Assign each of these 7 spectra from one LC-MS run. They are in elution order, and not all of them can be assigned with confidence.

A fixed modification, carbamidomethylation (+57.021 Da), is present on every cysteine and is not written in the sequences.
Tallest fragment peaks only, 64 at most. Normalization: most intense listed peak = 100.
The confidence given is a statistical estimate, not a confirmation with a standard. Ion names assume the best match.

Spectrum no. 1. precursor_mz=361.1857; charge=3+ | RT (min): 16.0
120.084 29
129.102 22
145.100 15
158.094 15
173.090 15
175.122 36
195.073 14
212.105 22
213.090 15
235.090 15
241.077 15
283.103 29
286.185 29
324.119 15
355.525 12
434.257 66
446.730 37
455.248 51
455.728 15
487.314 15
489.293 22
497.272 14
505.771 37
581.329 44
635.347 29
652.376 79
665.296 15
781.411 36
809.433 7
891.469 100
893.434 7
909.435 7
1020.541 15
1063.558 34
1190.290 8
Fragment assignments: {"F immonium": 120.08, "a2": 145.10, "y1-NH3": 158.09, "b2": 173.09, "y1": 175.12, "y2-NH3": 286.19, "precursor-NH3+++": 355.53, "y3": 434.26, "y7-NH3++": 446.73, "y7++": 455.25, "y8++": 505.77, "y4": 581.33, "y5-NH3": 635.35, "y5": 652.38, "y6": 781.41, "y7-H2O": 891.47, "y7": 909.44}
Candidate: ATQEAFMKR (0.99)
Backbone bonds with an ion: 7 of 8 | Order not fixed by the main ion series: M7-K8

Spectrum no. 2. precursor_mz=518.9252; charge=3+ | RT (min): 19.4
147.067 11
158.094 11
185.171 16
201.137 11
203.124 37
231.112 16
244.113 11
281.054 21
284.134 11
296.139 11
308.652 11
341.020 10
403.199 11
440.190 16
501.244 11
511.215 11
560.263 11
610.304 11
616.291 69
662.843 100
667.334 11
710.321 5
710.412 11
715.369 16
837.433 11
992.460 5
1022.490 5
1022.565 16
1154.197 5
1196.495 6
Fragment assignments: {"a2": 203.12, "b2": 231.11, "internal SHA": 296.14, "y6++": 308.65, "internal SQSH": 440.19, "y5-H2O": 501.24, "y12-H2O++": 610.30, "y6": 616.29, "y13++": 662.84, "y7": 715.37, "y10": 1022.49}
Candidate: MVSQSHAVVPEGADK (0.90)
Backbone bonds with an ion: 4 of 14 | Order not fixed by the main ion series: M1-V2, S3-S5, H6-V8, P10-K15

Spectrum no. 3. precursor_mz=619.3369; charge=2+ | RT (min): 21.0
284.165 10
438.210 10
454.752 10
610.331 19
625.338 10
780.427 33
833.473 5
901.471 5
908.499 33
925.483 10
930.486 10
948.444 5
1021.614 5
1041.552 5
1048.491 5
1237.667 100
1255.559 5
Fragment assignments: {"y2": 284.17, "y7++": 454.75, "precursor-H2O++": 610.33, "y6": 780.43, "y7": 908.50, "y8": 1021.61, "precursor": 1237.67}
Candidate: DTIKPVNWHK (0.90)
Backbone bonds with an ion: 4 of 9 | Order not fixed by the main ion series: D1-T2, P5-W8, H9-K10

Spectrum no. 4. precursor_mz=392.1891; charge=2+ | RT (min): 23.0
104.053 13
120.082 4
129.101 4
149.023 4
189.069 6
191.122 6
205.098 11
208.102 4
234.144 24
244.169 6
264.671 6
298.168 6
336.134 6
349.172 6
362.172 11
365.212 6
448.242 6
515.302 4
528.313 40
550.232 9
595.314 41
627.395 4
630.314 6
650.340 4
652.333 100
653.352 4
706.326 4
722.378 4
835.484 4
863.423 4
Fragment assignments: {"M immonium": 104.05, "F immonium": 120.08, "y1-H2O": 129.10, "b2": 189.07, "internal GF": 205.10, "y2": 234.14, "b3": 336.13, "y3": 349.17, "internal FVD": 362.17, "y4": 448.24, "b5": 550.23, "y5": 595.31, "y6": 652.33}
Candidate: MGFVDSK (0.99)
Backbone bonds with an ion: 5 of 6 | Order not fixed by the main ion series: S6-K7

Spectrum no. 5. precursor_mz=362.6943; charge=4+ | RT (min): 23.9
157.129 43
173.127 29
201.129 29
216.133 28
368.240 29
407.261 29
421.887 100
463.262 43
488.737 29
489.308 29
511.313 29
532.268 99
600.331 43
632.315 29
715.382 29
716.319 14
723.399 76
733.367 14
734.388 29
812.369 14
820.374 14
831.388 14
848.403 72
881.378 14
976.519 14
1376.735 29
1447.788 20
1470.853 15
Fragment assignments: {"a2": 157.13, "internal IS-CO": 173.13, "internal IS": 201.13, "internal SK": 216.13, "y10+++": 421.89, "y7++": 488.74, "y3": 489.31, "y8++": 532.27, "y4-H2O": 600.33, "y10++": 632.32, "b7": 715.38, "y5-NH3": 716.32, "y5": 733.37, "y6-NH3": 831.39, "y6": 848.40, "y7": 976.52, "y11": 1376.74, "precursor": 1447.79}
Candidate: AISISKDDEWKR (0.99)
Backbone bonds with an ion: 7 of 11 | Order not fixed by the main ion series: S3-I4, D8-E9, W10-R12

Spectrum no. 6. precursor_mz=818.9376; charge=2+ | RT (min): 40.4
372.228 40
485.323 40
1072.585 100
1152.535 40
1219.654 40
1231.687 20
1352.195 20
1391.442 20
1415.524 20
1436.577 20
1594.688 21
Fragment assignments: {"y3": 372.23, "y4": 485.32, "y9": 1072.59, "b10": 1152.54}
Candidate: EANIHPFIETLPQK (0.60)

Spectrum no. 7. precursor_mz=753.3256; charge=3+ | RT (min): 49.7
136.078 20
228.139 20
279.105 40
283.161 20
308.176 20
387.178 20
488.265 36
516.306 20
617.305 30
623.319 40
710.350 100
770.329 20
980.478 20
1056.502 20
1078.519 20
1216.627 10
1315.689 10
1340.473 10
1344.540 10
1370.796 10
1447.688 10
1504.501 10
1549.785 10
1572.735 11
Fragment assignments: {"Y immonium": 136.08, "internal NI": 228.14, "internal YD": 279.11, "b4": 488.27, "b5": 617.31, "y6": 623.32, "y7": 710.35, "y10": 1056.50}
Candidate: LM[Oxidation]NIEFYDCSCVSGSGFQK (0.90)
Backbone bonds with an ion: 5 of 18 | Order not fixed by the main ion series: L1-I4, F6-C9, S10-V12, G14-K19

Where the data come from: Proteolysis: trypsin.